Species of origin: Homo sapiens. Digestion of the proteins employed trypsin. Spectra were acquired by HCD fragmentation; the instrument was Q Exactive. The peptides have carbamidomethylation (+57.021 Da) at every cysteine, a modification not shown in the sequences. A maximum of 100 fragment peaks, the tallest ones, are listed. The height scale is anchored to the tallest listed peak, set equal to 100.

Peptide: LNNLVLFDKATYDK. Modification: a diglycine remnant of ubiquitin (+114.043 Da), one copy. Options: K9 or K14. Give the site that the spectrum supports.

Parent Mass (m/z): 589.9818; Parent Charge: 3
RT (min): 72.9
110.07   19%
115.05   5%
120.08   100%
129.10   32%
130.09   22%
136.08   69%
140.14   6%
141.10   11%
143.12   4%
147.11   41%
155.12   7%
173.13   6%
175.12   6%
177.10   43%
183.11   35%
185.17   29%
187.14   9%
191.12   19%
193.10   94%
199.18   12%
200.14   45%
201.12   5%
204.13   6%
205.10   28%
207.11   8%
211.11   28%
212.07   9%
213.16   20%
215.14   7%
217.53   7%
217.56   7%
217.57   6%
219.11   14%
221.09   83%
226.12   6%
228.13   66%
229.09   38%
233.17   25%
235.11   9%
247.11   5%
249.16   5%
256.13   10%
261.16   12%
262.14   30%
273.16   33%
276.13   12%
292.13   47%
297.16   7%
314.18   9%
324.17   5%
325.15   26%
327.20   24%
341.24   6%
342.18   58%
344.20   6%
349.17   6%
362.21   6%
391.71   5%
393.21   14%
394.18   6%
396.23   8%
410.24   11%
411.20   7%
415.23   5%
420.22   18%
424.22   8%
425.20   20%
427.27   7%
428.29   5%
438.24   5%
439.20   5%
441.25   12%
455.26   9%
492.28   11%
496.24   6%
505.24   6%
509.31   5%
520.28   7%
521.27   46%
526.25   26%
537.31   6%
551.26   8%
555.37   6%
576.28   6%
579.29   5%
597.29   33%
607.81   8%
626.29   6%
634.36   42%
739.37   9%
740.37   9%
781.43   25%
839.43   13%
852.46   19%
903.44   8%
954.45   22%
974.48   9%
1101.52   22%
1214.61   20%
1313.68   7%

The fragment evidence, y1 at 147.11, y2 at 262.14 and y5 at 597.29, agrees with K9 but not with K14. The position is K9, as in LNNLVLFDK[GG]ATYDK.

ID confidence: 0.99
Matched peaks:
y1 +K 147.11
y2 +D 262.14
y3 +Y 425.20
y4 +T 526.25
y5 +A 597.29
y6 +K[GG] 839.43
y7 +D 954.45
y8 +F 1101.52
y8++ 551.26
y9 +L 1214.61
y9++ 607.81
y10 +V 1313.68
b2 +LN 228.13
b3 +N 342.18
b4 +L 455.26
y1-H2O 129.10
y1-NH3 130.09
b2-NH3 211.11
b3-H2O 324.17
b3-NH3 325.15
b4-NH3 438.24
b5-NH3 537.31
a2 200.14
a3 314.18
a4 427.27
int. NLV 327.20
int. K[GG]AT 415.23
int. NNLV 441.25
int. FDK[GG] 505.24
int. FDK[GG]A 576.28
imm F 120.08
imm Y 136.08
Apparently also in the isolation window: GFAYIEFSDK/2 at m/z 588.78, with b2 205.10, b3 276.13, y3 349.17, b4 439.20, y4 496.24